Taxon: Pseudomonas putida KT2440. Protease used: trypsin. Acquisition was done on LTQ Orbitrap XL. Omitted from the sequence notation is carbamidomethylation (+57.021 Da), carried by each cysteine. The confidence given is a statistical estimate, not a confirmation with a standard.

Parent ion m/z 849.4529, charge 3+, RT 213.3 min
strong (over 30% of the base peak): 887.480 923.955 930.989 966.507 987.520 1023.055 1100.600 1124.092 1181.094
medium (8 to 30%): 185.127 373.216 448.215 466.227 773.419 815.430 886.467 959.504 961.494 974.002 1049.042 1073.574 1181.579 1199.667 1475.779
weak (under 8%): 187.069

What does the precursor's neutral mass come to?
First m/z − 1.00728, then × 3: 2545.337 Da.

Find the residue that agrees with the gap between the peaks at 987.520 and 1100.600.
Delta = 113.080; match: leucine or isoleucine (L/I) (residue mass 113.084).

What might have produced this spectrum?
EGITTLASGLQFEVLTAGEGAKPTR
Confidence: near certain
Close rivals: -

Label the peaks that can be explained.
internal LA = 185.127; b2 = 187.069; y3 = 373.216; y8 = 815.430; y9 = 886.467; y17++ = 887.480; y18++ = 930.989; y19++ = 966.507; y10 = 987.520; y20++ = 1023.055; y21++ = 1073.574; y11 = 1100.600; y22++ = 1124.092; y12 = 1199.667; y14 = 1475.779